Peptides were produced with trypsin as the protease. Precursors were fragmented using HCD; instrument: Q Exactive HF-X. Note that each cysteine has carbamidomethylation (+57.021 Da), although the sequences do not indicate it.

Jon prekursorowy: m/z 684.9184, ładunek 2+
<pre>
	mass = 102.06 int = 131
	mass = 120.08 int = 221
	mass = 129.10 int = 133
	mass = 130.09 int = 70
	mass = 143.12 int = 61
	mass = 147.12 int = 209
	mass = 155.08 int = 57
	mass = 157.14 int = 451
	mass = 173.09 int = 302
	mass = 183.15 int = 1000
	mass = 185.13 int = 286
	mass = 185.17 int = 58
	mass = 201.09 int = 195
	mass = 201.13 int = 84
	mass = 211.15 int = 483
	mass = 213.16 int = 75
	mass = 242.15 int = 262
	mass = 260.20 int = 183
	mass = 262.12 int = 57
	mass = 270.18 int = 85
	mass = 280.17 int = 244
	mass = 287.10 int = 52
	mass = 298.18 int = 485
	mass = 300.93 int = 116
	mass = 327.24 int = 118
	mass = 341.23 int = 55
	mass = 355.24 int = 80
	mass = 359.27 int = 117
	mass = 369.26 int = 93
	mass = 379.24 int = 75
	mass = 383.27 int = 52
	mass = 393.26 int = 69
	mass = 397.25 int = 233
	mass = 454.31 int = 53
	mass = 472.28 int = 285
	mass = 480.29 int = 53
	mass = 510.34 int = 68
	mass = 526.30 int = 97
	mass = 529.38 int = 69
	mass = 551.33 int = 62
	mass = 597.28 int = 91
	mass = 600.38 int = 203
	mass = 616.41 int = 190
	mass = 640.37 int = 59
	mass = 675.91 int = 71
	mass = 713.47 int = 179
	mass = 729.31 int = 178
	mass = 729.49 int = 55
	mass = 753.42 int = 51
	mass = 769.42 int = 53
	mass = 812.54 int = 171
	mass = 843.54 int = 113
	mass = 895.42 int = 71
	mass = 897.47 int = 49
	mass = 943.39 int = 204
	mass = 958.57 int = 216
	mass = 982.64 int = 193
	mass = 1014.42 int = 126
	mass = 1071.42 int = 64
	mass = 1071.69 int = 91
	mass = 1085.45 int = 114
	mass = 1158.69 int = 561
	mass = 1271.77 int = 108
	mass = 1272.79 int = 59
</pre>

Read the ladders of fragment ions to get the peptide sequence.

For the precursor at m/z 684.9184 in charge state 2+, the neutral mass is 1367.822 Da.

From a start of water plus a proton (19.018), the y ions read from the C-terminal end:
y1 147.12: +128.10 = K
y2 260.20: +113.08 = L/I
y3 359.27: +99.07 = V
y5 529.38: +170.11 = possibly A + V, or G + L/I (order not shown)
y6 616.41: +87.03 = S
y7 729.49: +113.08 = L/I
y8 843.54: +114.05 = N
y9 958.57: +115.03 = D
y11 1158.69: +200.12 = possibly L/I + S, or T + V (order not shown)
y12 1271.77: +113.08 = L/I
Gap from the last y ion to MH+: 97.06 = P

Stepping through the b ions from the N-terminus, beginning from a proton (1.007):
b2 211.15: +210.14 = possibly L/I + P (order not shown)
b3 298.18: +87.03 = S
b5 526.30: +228.12 = possibly D + L/I, or E + V (order not shown)
b7 753.42: +227.12 = possibly A + R, or L/I + N, or Q + V (order not shown)

Joining the ladders at b 298.18 and y 958.57: 113.09 = L/I

That gives PLSLDNLS[gap 170.11]VLK; these steps do not settle the rest. L is written for L/I.

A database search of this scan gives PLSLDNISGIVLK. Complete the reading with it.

170.11 = GI (calculated 170.106)
Calculated mass 1367.802 Da; observed 1367.822 Da.

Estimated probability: 99%
Fragment assignments:
* 147.12 = y1 +K
* 260.20 = y2 +L
* 359.27 = y3 +V
* 529.38 = y5 +GI
* 616.41 = y6 +S
* 729.49 = y7 +I
* 843.54 = y8 +N
* 958.57 = y9 +D
* 1158.69 = y11 +SL
* 1271.77 = y12 +L
* 211.15 = b2 +PL
* 298.18 = b3 +S
* 526.30 = b5 +LD
* 753.42 = b7 +NI
* 129.10 = y1-H2O
* 130.09 = y1-NH3
* 280.17 = b3-H2O
* 393.26 = b4-H2O
* 183.15 = a2
* 270.18 = a3
* 675.91 = parent-H2O 2+
* 185.17 = int. IV-CO
* 201.13 = int. LS
* 213.16 = int. IV
* 383.27 = int. GIVL